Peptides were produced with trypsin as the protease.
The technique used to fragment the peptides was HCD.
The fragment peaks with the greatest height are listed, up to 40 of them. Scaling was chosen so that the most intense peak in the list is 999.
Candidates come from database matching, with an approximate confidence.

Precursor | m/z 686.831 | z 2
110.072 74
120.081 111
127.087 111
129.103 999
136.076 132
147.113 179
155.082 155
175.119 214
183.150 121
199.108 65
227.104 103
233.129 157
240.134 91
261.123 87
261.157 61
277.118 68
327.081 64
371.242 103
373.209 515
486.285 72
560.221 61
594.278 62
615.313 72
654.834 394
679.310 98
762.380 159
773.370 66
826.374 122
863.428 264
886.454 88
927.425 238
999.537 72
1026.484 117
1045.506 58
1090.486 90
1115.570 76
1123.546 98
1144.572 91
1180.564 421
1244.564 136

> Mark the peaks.
175.12: y(1), 679.31: y(5), 826.37: y(6), 927.43: y(7), 1090.49: y(8), 594.28: y(9)++, 1244.56: y(10), 371.24: y(3)-CH4SO, 615.31: y(5)-CH4SO, 762.38: y(6)-CH4SO, 863.43: y(7)-CH4SO, 1123.55: y(9)-CH4SO, 1180.56: y(10)-CH4SO, 654.83: prec-CH4SO++, 120.08: F immonium, 136.08: Y immonium

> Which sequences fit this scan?
KGPYTFEDM[+15.9949]IR (high, 99%)
Looks chimeric with: KVVTEDDIVPEK, 2+, precursor 686.37. Ions: 147.11: y(1), 373.21: y(3), 999.54: b(9), 1045.51: y(9), 1144.57: y(10)